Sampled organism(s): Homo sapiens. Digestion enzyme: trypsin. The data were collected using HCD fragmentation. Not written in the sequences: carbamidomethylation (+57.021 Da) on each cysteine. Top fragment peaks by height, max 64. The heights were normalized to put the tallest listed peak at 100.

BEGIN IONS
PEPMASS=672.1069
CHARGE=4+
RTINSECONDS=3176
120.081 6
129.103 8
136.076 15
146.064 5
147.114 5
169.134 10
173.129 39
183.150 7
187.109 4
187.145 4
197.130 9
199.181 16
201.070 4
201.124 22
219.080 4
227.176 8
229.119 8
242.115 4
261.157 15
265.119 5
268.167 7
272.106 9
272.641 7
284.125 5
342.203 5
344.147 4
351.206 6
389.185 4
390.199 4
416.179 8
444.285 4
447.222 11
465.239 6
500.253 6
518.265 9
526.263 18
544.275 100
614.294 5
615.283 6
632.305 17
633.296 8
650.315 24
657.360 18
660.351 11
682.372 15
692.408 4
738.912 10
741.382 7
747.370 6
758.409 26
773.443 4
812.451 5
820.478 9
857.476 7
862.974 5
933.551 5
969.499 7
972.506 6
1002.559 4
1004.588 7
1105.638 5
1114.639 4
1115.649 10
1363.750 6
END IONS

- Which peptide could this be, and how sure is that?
  1. SLYTANPLPVATTGVDLDVTLPGEGGK, 99%

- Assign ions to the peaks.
  y1 (147.114), y3 (261.157), y4 (390.199), y5 (447.222), y6 (544.275), y6++ (272.641), y7 (657.360), y8 (758.409), y9 (857.476), y10 (972.506), b2 (201.124), b4 (465.239), b6 (650.315), b7 (747.370), y1-H2O (129.103), y2-NH3 (187.109), y6-H2O (526.263), y8-NH3 (741.382), b5-H2O (518.265), b6-H2O (632.305), b6-NH3 (633.296), a2 (173.129), int. PV-CO (169.134), int. PV (197.130), int. DL (229.119), int. YT (265.119), int. PVA (268.167), int. PGE (284.125), int. DLD (344.147), Imm-Y (136.076)

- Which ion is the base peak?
  m/z 544.275 corresponds to y6, i.e. the last 6 residues (PGEGGK), charge 1+.

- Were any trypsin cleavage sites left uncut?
  Zero missed sites.